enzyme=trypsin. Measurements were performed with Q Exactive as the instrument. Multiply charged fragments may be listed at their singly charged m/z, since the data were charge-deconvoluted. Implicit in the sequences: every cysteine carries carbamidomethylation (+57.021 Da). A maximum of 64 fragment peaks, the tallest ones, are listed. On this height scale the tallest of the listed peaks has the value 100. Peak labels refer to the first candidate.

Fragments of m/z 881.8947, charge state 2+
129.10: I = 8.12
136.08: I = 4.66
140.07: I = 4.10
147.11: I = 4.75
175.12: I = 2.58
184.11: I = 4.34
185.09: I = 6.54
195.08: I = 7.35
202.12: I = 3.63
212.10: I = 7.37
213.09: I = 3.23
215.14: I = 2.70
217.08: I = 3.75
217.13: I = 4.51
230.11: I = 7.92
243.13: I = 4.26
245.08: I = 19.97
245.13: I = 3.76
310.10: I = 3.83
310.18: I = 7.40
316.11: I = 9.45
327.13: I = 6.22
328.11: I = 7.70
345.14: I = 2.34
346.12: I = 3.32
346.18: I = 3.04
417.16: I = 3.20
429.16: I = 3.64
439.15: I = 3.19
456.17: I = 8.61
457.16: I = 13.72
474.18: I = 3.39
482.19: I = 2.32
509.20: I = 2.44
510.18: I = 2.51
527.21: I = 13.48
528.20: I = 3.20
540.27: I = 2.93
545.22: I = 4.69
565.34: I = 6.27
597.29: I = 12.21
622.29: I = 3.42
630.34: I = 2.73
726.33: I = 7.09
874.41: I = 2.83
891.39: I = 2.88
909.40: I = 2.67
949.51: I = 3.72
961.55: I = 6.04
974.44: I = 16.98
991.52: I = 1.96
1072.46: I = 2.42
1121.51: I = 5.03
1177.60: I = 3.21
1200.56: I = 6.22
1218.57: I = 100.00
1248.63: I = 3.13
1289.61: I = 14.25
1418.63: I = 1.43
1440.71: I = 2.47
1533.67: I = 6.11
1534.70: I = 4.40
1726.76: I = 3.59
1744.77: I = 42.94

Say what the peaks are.
147.11 = y1; 310.18 = y2; 540.27 = y4; 597.29 = y5; 726.33 = y6; 974.44 = y8; 1121.51 = y9; 1218.57 = y10; 1289.61 = y11; 1418.63 = y12; 1533.67 = y13; 230.11 = b2; 345.14 = b3; 474.18 = b4; 545.22 = b5; 129.10 = y1-H2O; 1200.56 = y10-H2O; 212.10 = b2-H2O; 213.09 = b2-NH3; 327.13 = b3-H2O; 328.11 = b3-NH3; 456.17 = b4-H2O; 457.16 = b4-NH3; 527.21 = b5-H2O; 528.20 = b5-NH3; 202.12 = a2; 217.08 = internal TD; 217.13 = internal PF-CO; 245.08 = internal DE; 245.13 = internal PF; 316.11 = internal DEA; 346.12 = internal TDE; 346.18 = internal PFT; 417.16 = internal TDEA; 622.29 = internal PFTFE; 136.08 = imm Y

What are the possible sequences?
QTDEAPFTFEGTEYK (99%)